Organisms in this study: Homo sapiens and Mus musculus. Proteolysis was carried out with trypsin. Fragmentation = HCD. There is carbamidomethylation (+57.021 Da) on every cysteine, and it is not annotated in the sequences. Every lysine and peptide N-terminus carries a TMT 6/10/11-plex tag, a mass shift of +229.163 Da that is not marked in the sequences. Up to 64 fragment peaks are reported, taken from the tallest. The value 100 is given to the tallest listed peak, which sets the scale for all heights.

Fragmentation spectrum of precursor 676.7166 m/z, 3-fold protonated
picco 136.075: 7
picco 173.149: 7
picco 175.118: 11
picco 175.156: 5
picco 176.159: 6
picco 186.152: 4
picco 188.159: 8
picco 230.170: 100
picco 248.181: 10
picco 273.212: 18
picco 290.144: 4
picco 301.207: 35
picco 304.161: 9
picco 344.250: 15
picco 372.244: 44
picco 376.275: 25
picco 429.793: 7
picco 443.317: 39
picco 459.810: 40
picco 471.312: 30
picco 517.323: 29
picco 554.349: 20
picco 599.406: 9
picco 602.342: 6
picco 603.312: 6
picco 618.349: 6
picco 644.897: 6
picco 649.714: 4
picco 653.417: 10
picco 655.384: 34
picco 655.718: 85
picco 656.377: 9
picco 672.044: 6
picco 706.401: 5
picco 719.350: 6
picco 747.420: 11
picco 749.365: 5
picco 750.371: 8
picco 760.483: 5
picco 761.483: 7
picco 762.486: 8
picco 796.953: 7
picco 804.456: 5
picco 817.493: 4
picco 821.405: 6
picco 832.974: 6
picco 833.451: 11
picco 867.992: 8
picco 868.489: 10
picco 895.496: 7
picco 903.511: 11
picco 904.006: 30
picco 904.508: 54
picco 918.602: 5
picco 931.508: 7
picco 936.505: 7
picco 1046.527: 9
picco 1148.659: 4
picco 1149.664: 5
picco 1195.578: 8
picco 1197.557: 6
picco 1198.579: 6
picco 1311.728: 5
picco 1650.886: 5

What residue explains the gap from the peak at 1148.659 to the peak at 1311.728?
With a residue mass of 163.063, tyrosine (Y) matches the gap of 163.069.

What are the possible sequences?
AAVM(ox)VYDDANKK
Conf.: 0.99

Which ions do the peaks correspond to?
136.075 (imm Y); 230.170 (whole tag); 273.212 (a1); 301.207 (b1); 344.250 (a2); 372.244 (b2); 376.275 (y1); 443.317 (a3); 459.810 (y4++); 471.312 (b3); 517.323 (y5++); 554.349 (b4-CH4SO); 618.349 (b4); 653.417 (b5-CH4SO); 655.384 (precursor-CH4SO+++); 931.508 (b7-CH4SO); 1046.527 (b8-CH4SO); 1148.659 (y6); 1149.664 (y6 13C); 1311.728 (y7)

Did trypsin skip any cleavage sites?
1, on the C-terminal side of K11.

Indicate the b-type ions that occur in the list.
b1, b2, b3 and b4.

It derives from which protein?
Protein enabled homolog (ENAH, Q8N8S7, Homo sapiens), residues 11 to 22 (other genes whose proteins hold it: 1).